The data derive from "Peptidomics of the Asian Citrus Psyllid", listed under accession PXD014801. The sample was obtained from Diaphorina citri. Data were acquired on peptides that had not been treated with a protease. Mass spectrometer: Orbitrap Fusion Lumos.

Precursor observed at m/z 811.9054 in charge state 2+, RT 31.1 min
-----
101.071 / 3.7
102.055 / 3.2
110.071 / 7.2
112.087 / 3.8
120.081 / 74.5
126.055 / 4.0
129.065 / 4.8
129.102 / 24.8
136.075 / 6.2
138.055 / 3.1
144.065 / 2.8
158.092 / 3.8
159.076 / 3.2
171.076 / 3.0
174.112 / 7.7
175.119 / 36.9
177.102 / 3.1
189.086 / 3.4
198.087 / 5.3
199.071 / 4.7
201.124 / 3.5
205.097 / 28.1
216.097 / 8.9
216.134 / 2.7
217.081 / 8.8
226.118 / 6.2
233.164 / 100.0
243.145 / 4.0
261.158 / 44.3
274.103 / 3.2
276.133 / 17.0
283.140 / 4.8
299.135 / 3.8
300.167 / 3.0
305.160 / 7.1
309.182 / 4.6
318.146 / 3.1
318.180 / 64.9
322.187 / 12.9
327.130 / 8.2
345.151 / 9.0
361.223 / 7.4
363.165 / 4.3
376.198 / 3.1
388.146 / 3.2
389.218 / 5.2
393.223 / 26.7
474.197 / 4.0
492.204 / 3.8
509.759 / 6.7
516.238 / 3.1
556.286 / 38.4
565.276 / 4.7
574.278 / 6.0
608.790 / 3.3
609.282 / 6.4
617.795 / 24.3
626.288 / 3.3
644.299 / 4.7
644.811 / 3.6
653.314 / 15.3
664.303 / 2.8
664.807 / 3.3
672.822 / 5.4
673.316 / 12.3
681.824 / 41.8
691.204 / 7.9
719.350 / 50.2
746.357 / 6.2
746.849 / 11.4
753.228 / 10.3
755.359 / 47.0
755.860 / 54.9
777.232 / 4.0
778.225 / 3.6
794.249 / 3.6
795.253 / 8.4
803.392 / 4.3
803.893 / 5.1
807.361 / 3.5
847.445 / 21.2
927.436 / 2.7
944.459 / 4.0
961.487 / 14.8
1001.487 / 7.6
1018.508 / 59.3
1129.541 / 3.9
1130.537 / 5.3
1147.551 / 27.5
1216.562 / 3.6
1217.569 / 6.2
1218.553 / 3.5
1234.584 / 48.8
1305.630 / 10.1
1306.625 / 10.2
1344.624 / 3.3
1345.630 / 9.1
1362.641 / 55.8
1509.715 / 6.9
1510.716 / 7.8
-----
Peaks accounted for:
* 175.12 = y1 +R
* 322.19 = y2 +F
* 393.22 = y3 +A
* 556.29 = y4 +Y
* 719.35 = y5 +Y
* 847.45 = y6 +K
* 961.49 = y7 +N
* 1018.51 = y8 +G
* 509.76 = y8^2+
* 1147.55 = y9 +E
* 574.28 = y9^2+
* 1234.58 = y10 +S
* 617.80 = y10^2+
* 1305.63 = y11 +A
* 653.31 = y11^2+
* 1362.64 = y12 +G
* 681.82 = y12^2+
* 1509.72 = y13 +F
* 755.36 = y13^2+
* 261.16 = b2 +IF
* 318.18 = b3 +G
* 389.22 = b4 +A
* 158.09 = y1-NH3
* 305.16 = y2-NH3
* 376.20 = y3-NH3
* 944.46 = y7-NH3
* 1001.49 = y8-NH3
* 1129.54 = y9-H2O
* 565.28 = y9-H2O^2+
* 1216.56 = y10-H2O
* 608.79 = y10-H2O^2+
* 609.28 = y10-NH3^2+
* 1344.62 = y12-H2O
* 672.82 = y12-H2O^2+
* 673.32 = y12-NH3^2+
* 746.36 = y13-H2O^2+
* 746.85 = y13-NH3^2+
* 300.17 = b3-H2O
* 644.30 = b7-H2O
* 233.16 = a2
* 361.22 = a4
* 803.39 = precursor-NH3^2+
* 101.07 = internal GA-CO
* 129.07 = internal GA
* 159.08 = internal AS
* 177.10 = internal FG-CO
* 189.09 = internal SE-CO
* 198.09 = internal GAS-H2O
* 199.07 = internal SE-H2O
* 205.10 = internal FG
* 216.10 = internal GAS
* 217.08 = internal SE
* 243.15 = internal NK
* 274.10 = internal SEG
* 276.13 = internal FGA
* 327.13 = internal YY
* 363.17 = internal FGAS
* 388.15 = internal SEGN
* 102.06 = imm. E
* 112.09 = imm. R-NH3
* 120.08 = imm. F
* 136.08 = imm. Y
* 755.86 = y13^2+ isotope
* 803.89 = precursor-NH3^2+ isotope
* 1130.54 = y9-H2O isotope
* 1306.63 = y11 isotope
* 1510.72 = y13 isotope
Likeliest peptide: IFGASEGNKYYAFR, probability 0.99
Modified residues: none; Calculated monoisotopic mass: 1621.7889 Da; Precursor mass error: +4.5 ppm; Share of listed intensity explained: 87%; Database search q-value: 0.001; Organism: Diaphorina citri